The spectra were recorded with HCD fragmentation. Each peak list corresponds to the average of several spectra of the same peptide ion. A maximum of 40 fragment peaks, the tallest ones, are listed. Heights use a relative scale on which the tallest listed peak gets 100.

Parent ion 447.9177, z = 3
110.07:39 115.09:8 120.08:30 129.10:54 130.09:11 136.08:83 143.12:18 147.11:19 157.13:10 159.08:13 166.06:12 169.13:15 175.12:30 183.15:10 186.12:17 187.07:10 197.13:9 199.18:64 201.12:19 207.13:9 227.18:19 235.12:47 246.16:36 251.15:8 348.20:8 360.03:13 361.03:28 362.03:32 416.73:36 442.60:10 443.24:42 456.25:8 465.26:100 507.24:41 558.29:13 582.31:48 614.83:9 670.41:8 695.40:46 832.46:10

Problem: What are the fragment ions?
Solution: 175.12: y1 | 582.31: y5 | 695.40: y6 | 348.20: y6 2+ | 832.46: y7 | 416.73: y7 2+ | 465.26: y8 2+ | 558.29: y10 2+ | 614.83: y11 2+ | 227.18: b2 | 199.18: a2 | 159.08: AD-CO internal | 187.07: AD internal | 207.13: PH-CO internal | 235.12: PH internal | 251.15: HL internal | 110.07: imm(H)

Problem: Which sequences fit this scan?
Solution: LLADPHLGHVNR
Conf.: confident

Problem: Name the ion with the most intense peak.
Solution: The peak at m/z 465.26 is assigned to y8 2+, which represents the last 8 residues (PHLGHVNR), charge 2+.

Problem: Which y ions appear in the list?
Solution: y1, y5, y6, y7, y8, y10 and y11.

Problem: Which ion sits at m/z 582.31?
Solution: That's y5 at m/z 582.31, in other words the last 5 residues (GHVNR), charge 1+.